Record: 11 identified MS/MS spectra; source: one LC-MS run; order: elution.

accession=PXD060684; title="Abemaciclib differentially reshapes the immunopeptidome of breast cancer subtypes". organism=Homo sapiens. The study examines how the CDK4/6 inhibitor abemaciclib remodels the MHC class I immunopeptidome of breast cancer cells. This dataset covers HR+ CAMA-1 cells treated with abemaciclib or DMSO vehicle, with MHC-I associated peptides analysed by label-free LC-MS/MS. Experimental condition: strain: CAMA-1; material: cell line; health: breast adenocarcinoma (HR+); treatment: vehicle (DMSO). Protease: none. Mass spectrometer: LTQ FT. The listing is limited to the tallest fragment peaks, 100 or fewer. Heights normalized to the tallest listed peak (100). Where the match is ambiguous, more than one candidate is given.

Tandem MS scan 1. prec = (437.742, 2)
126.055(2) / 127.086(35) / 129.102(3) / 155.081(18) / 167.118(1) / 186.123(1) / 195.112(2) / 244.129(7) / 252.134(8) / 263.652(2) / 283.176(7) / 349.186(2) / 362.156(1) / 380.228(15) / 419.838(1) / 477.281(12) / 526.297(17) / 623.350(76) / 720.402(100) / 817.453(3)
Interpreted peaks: 244.13 is y2; 526.30 is y5; 263.65 is y5^2; 623.35 is y6; 720.40 is y7; 817.45 is y8; 155.08 is b2; 252.13 is b3; 349.19 is b4; 127.09 is a2; 167.12 is int. PP-CO; 186.12 is int. GK; 195.11 is int. PP; 283.18 is int. PGK; 380.23 is int. PPGK; 477.28 is int. PPPGK
Candidate peptides:
* GPPPPGKPQ - strong, 95%
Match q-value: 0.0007

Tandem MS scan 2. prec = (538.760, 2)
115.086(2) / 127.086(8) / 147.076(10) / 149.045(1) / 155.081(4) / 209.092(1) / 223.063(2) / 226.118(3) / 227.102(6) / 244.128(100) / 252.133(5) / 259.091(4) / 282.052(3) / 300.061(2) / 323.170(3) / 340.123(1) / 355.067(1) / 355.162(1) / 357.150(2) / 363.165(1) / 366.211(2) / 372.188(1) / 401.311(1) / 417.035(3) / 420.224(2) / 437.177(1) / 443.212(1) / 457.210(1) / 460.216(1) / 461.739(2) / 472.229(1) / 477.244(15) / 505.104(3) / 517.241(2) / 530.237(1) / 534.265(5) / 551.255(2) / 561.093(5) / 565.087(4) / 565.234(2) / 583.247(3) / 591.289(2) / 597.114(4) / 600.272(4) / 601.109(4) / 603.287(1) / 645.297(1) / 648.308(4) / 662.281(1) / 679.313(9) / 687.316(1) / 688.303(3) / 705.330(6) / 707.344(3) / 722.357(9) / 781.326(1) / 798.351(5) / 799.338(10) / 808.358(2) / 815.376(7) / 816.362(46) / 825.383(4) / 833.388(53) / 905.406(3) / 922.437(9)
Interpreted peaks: 147.08 is y1; 244.13 is y2; 372.19 is y3; 600.27 is y6; 825.38 is y8; 922.44 is y9; 155.08 is b2; 252.13 is b3; 477.24 is b5; 534.27 is b6; 591.29 is b7; 705.33 is b8; 833.39 is b9; 226.12 is y2-H2O; 227.10 is y2-NH3; 355.16 is y3-NH3; 583.25 is y6-NH3; 808.36 is y8-NH3; 905.41 is y9-NH3; 460.22 is b5-NH3; 517.24 is b6-NH3; 687.32 is b8-H2O; 688.30 is b8-NH3; 815.38 is b9-H2O; 816.36 is b9-NH3; 127.09 is a2; 323.17 is int. PPQ; 357.15 is int. QGGN; 420.22 is int. PPPQ; 551.26 is int. PPQGGN
Candidate peptides:
* GPPPQGGNQPQ - very strong, 99%
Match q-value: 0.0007

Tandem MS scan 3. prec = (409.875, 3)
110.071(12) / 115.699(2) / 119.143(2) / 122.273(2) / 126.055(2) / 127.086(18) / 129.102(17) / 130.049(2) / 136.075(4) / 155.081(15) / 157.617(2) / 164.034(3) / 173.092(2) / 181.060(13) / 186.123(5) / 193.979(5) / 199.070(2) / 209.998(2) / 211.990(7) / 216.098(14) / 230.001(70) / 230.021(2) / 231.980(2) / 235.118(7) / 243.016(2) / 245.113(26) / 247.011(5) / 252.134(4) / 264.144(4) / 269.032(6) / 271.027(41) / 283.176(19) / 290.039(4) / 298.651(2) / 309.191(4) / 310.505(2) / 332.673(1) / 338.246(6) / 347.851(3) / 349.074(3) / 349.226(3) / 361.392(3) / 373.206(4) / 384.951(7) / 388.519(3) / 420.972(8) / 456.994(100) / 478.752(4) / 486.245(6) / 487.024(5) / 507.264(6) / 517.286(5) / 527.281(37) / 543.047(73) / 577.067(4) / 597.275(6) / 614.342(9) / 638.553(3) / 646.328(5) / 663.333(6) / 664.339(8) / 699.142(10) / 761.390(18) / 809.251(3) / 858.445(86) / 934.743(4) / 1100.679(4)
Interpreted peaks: 245.11 is y2; 373.21 is y3; 527.28 is y5; 264.14 is y5^2; 664.34 is y6; 332.67 is y6^2; 761.39 is y7; 858.45 is y8; 216.10 is b2; 130.05 is y1-H2O; 646.33 is y6-H2O; 199.07 is b2-NH3; 252.13 is int. GPP; 283.18 is int. PGK; 486.25 is int. PPHPG; 517.29 is int. PHPGK; 614.34 is int. PPHPGK; 110.07 is imm(H)
Candidate peptides:
* SQGPPPHPGKPE - very strong, 99%
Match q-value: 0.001

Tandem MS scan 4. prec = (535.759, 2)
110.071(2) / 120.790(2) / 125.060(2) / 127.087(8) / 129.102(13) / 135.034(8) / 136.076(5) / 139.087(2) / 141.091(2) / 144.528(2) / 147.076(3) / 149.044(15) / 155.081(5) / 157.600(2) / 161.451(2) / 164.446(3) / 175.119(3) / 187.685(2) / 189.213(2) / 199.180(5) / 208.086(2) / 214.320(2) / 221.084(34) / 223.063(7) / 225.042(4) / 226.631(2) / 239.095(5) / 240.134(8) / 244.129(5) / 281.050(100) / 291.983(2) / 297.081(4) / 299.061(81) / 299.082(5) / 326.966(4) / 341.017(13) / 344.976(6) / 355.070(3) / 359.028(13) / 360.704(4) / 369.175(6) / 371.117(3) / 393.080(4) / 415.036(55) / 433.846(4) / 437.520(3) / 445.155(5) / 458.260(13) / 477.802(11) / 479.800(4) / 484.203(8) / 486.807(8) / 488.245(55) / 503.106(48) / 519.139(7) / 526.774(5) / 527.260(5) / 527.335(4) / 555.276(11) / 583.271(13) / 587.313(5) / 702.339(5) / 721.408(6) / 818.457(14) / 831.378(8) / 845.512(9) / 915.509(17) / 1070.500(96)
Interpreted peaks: 175.12 is y1; 488.25 is y4; 587.31 is y5; 702.34 is y6; 831.38 is y7; 240.13 is b2; 369.18 is b3; 484.20 is b4; 583.27 is b5; 555.28 is a5
Candidate peptides:
* (-17.03)-QKEDVPSER - strong, 90%
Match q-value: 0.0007
Protein match: Alpha-S1-casein (CSN1S1, P02662)
Protein's organism: Bos taurus

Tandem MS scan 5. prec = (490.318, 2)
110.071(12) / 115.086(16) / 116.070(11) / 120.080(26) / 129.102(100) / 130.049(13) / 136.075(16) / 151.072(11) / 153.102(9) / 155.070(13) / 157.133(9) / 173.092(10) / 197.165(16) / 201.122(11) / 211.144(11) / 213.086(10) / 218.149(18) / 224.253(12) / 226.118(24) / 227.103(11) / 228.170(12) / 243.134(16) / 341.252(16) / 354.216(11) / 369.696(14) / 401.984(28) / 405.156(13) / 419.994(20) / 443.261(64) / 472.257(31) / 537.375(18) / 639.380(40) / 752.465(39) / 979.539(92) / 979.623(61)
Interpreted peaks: 218.15 is y2; 443.26 is y4; 639.38 is y6; 752.47 is y7; 228.17 is b2; 341.25 is b3; 537.38 is b5; 201.12 is y2-NH3; 211.14 is b2-NH3; 979.62 is parent; 354.22 is int. PQK
Candidate peptides:
* KVLPVPQKA - very strong, 99%
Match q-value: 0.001
Protein match: Beta-casein (CSN2, P02666)
Protein's organism: Bos taurus

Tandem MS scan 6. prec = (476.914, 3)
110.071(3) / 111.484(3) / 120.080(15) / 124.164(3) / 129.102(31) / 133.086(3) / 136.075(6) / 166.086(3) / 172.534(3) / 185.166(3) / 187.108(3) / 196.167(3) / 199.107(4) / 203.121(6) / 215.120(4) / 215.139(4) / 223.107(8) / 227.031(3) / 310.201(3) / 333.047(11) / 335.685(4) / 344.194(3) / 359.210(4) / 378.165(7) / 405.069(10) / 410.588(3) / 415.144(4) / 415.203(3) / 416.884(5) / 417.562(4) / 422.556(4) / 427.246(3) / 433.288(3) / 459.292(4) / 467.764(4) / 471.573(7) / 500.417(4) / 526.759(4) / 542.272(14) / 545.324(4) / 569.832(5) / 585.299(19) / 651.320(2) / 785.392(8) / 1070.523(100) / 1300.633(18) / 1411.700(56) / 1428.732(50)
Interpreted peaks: 542.27 is y4; 335.69 is y5^2; 785.39 is y6; 1070.52 is y9; 585.30 is y10^2; 1300.63 is y11; 359.21 is b3; 526.76 is y9-H2O^2; 1428.73 is parent; 120.08 is imm(F); 136.08 is imm(Y)
Candidate peptides:
* KMVPTSDKGRFY - very strong, 98%
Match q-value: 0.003
Protein match: Elongation factor 2 (EEF2, P13639)
Protein's organism: Homo sapiens

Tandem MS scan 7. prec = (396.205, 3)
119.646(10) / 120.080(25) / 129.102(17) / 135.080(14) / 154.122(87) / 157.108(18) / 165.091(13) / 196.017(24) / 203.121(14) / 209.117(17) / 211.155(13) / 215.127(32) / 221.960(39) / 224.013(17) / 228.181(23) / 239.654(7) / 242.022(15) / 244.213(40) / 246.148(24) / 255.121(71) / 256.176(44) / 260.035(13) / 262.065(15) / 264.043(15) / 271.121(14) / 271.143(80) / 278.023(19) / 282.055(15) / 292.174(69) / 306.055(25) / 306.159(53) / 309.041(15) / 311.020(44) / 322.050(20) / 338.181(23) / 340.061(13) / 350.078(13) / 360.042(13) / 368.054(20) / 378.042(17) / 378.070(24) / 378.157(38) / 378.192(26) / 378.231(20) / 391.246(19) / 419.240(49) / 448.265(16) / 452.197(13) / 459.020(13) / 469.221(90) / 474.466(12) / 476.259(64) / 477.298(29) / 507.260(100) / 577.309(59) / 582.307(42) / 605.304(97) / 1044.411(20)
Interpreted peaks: 338.18 is y2; 469.22 is y3; 582.31 is y4; 256.18 is b2; 419.24 is b3; 476.26 is b4; 605.30 is b5; 452.20 is y3-NH3; 120.08 is b2-NH3^2; 228.18 is a2; 391.25 is a3; 448.27 is a4; 577.31 is a5
Candidate peptides:
* RVYGELMRY - very strong, 99%
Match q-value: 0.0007
Protein match: Formin-binding protein 1-like (FNBP1L, Q5T0N5)
Protein's organism: Homo sapiens

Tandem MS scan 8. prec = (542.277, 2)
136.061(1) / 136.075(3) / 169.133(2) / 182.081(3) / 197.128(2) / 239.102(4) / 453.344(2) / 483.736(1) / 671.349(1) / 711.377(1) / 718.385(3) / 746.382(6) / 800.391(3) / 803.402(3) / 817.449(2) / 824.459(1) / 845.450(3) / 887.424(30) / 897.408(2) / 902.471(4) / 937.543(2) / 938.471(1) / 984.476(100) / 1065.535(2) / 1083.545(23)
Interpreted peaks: 182.08 is y1; 239.10 is y2; 671.35 is y5; 800.39 is y6; 887.42 is y7; 984.48 is y8; 197.13 is b2; 845.45 is b7; 902.47 is b8; 483.74 is y8-H2O^2; 169.13 is a2; 1083.55 is parent; 746.38 is int. PSERYL; 136.08 is imm(Y)
Candidate peptides:
* VPSERYLGY - very strong, 99%
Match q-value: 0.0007
Protein match: Alpha-S1-casein (CSN1S1, P02662)
Protein's organism: Bos taurus

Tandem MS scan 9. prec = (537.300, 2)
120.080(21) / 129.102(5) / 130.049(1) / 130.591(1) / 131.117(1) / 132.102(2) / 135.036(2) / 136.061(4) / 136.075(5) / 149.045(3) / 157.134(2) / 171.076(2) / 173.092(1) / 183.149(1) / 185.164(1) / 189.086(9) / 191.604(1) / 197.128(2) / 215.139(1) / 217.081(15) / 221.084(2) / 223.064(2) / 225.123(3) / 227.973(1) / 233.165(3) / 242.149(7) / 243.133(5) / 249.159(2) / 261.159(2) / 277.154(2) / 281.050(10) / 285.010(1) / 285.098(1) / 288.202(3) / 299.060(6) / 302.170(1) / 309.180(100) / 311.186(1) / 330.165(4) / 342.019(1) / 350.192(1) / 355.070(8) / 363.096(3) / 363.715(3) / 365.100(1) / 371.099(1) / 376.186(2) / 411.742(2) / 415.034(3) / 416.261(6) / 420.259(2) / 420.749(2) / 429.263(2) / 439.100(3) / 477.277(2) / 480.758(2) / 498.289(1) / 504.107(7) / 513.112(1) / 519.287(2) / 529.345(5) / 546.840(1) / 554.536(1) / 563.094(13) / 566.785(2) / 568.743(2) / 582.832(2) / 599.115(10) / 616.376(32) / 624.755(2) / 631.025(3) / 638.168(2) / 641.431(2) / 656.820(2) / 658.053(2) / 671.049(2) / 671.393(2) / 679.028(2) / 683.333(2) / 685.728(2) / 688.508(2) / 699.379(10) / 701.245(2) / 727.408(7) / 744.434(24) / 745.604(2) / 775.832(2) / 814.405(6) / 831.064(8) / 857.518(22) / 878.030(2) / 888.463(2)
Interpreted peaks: 132.10 is y1; 288.20 is y2; 416.26 is y3; 529.35 is y4; 616.38 is y5; 744.43 is y6; 857.52 is y7; 429.26 is y7^2; 217.08 is b2; 330.17 is b3; 727.41 is y6-NH3; 363.72 is y6-H2O^2; 420.26 is y7-H2O^2; 420.75 is y7-NH3^2; 189.09 is a2; 302.17 is a3
Candidate peptides:
* SELQSIQRL - very strong, 99%
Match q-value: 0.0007
Protein match: T-box transcription factor TBX3 (TBX3, O15119)
Protein's organism: Homo sapiens

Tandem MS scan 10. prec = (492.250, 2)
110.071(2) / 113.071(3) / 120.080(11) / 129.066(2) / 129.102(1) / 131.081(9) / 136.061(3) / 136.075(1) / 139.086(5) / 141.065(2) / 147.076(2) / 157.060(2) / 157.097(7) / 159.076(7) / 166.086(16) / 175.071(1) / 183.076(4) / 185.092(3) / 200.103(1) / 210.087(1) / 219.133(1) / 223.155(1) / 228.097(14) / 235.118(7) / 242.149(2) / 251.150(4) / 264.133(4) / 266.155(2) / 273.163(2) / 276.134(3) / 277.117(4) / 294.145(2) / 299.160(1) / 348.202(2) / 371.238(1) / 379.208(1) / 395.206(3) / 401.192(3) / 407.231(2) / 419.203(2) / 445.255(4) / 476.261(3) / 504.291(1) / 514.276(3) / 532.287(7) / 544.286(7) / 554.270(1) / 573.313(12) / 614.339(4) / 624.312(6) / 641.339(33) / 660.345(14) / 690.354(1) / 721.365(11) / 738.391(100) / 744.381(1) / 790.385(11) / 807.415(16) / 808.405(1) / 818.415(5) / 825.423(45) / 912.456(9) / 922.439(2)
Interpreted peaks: 166.09 is y1; 294.15 is y2; 407.23 is y3; 544.29 is y4; 641.34 is y5; 738.39 is y6; 825.42 is y7; 912.46 is y8; 159.08 is b2; 690.35 is b7; 818.42 is b8; 276.13 is y2-H2O; 277.12 is y2-NH3; 264.13 is y4-NH3^2; 624.31 is y5-NH3; 721.37 is y6-NH3; 807.42 is y7-H2O; 141.07 is b2-H2O; 228.10 is b3-H2O; 131.08 is a2; 147.08 is int. SS-CO; 157.06 is int. SS-H2O; 157.10 is int. SP-CO; 175.07 is int. SS; 185.09 is int. SP; 223.16 is int. HL-CO; 235.12 is int. PH; 242.15 is int. LQ; 251.15 is int. HL; 348.20 is int. PHL; 379.21 is int. HLQ; 419.20 is int. SPPH; 445.26 is int. PPHL; 476.26 is int. PHLQ; 573.31 is int. PPHLQ; 110.07 is imm(H); 120.08 is imm(F)
Candidate peptides:
* ASSPPHLQF - very strong, 99%
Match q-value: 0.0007
Protein match: Progestin and adipoQ receptor family member 4 (PAQR4, Q8N4S7)
Protein's organism: Homo sapiens

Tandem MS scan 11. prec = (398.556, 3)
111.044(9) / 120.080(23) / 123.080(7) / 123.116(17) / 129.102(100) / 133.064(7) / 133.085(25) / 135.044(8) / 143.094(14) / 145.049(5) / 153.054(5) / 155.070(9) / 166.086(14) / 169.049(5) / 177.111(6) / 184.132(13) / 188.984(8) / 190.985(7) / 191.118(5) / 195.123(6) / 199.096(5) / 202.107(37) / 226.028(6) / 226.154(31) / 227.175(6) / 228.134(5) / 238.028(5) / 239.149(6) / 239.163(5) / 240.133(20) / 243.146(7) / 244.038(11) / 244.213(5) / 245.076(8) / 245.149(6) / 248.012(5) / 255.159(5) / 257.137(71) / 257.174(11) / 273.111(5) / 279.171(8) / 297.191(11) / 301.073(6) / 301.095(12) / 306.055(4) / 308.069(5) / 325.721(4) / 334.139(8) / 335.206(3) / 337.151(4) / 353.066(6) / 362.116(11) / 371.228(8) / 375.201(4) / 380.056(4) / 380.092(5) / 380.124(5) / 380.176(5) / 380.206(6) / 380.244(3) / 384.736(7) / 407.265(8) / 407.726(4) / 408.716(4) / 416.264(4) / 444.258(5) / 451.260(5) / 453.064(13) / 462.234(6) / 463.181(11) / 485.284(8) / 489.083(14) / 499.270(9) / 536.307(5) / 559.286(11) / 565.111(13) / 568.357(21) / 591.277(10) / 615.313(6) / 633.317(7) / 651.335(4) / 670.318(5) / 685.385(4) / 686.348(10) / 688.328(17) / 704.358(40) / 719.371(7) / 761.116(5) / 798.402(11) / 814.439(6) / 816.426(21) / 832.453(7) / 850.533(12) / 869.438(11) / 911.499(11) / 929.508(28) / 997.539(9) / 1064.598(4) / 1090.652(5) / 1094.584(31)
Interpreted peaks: 166.09 is y1; 279.17 is y2; 407.27 is y3; 536.31 is y4; 651.34 is y5; 798.40 is y6; 869.44 is y7; 997.54 is y8; 499.27 is y8^2; 1094.58 is y9; 633.32 is y5-H2O; 120.08 is imm(F)
Candidate peptides:
* VPKAFDEKLF - strong, 90%
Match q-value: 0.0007
Protein match: Albumin (ALB, P02769)
Protein's organism: Bos taurus